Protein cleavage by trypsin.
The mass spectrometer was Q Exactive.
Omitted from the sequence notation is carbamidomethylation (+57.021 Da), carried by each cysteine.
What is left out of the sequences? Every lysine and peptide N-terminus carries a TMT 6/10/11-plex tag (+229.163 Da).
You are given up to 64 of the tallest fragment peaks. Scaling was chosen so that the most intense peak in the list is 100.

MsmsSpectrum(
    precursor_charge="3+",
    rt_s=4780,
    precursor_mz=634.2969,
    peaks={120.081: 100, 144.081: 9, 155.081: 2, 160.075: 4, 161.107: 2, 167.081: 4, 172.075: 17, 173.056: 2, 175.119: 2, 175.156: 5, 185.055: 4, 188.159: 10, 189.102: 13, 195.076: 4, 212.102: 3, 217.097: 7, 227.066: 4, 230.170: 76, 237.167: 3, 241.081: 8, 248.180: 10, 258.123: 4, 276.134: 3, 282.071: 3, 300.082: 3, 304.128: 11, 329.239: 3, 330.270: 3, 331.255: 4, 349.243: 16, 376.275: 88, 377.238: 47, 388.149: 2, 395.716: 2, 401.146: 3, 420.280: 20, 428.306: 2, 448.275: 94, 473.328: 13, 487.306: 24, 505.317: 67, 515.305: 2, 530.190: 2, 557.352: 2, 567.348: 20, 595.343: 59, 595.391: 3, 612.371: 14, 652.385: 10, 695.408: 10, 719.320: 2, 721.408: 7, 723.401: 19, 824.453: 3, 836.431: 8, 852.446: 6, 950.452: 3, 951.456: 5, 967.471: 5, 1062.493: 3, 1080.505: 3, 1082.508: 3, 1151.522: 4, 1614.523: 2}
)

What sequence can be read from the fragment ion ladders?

Since the precursor at m/z 634.2969 has charge 3+, its neutral mass is 1899.869 Da.

y ladder from the C-terminus, baseline water + proton = 19.018:
y1 376.275: +357.257 = K(+229.16)
y2 505.317: +129.042 = E
y3 652.385: +147.068 = F
Step from the last y ion to MH+: 1248.49 = an unassigned stretch

The b series is read from the N-terminus and starts from a proton (1.007):
b1 377.238: +376.231 = F with the terminal +229.16
b2 448.275: +71.037 = A
b3 595.343: +147.068 = F
b4 723.401: +128.058 = Q
b5 852.446: +129.045 = E
b6 967.471: +115.025 = D

Given the precursor mass, the b ion at 967.471 and the y ion at 652.385 break bonds that are 282.03 apart: an unassigned stretch

Putting the steps together: FAFQED[282.03 Da]FEK. This is not a full sequence.

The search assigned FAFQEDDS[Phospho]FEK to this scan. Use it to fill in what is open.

282.03: DS[Phospho], 282.025 by calculation
The peptide's calculated mass is 1899.870 Da.

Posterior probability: 99%
Peaks accounted for:
| m/z | ion |
|---|---|
| 120.081 | F immonium |
| 230.170 | cleaved tag |
| 276.134 | int FQ |
| 349.243 | a1 |
| 376.275 | y1 |
| 377.238 | b1 |
| 420.280 | a2 |
| 448.275 | b2 |
| 487.306 | y2-18 |
| 505.317 | y2 |
| 567.348 | a3 |
| 595.343 | b3 |
| 652.385 | y3 |
| 695.408 | a4 |
| 721.408 | y4-98 |
| 723.401 | b4 |
| 824.453 | a5 |
| 836.431 | y5-98 |
| 852.446 | b5 |
| 950.452 | b6-17 |
| 951.456 | y6-98 |
| 967.471 | b6 |
| 1080.505 | y7-98 |
| 1151.522 | b8-98 |